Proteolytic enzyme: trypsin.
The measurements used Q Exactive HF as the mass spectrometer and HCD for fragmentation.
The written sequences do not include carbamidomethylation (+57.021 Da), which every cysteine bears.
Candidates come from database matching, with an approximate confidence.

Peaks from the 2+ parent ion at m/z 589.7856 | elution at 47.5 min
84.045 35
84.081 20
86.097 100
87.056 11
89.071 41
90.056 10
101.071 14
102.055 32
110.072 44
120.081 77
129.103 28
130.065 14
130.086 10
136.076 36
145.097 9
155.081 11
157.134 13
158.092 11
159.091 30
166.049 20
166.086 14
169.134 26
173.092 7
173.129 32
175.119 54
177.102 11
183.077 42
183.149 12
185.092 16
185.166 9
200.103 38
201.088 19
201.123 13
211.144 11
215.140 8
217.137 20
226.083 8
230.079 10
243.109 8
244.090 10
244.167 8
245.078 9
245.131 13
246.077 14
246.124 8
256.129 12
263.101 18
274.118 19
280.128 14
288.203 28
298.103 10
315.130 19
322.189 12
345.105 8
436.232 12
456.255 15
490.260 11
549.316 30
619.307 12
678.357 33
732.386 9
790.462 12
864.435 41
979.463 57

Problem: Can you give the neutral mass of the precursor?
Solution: Neutral mass: 1177.557 Da; formula: (m/z − 1.00728) × 2.

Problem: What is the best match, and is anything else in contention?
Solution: AQDWELNFR (0.99)

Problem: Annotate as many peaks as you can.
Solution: 84.045 = Imm-E-H2O | 86.097 = Imm-L/I | 87.056 = Imm-N | 101.071 = Imm-Q | 102.055 = Imm-E | 120.081 = Imm-F | 158.092 = y1-NH3 | 159.091 = Imm-W | 175.119 = y1 | 183.077 = b2-NH3 | 200.103 = b2 | 298.103 = b3-NH3 | 315.130 = b3 | 322.189 = y2 | 436.232 = y3 | 549.316 = y4 | 678.357 = y5 | 864.435 = y6 | 979.463 = y7

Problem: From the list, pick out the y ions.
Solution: y1, y2, y3, y4, y5, y6 and y7.

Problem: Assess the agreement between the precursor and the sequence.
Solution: Using the theoretical m/z of 589.7831, one obtains an error of +4.3 ppm.

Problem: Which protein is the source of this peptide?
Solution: Glycosyltransferase family 2 protein (OGH68_13860, A0ABY6I9D7), residues 184 to 192.

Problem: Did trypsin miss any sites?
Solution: No site was missed.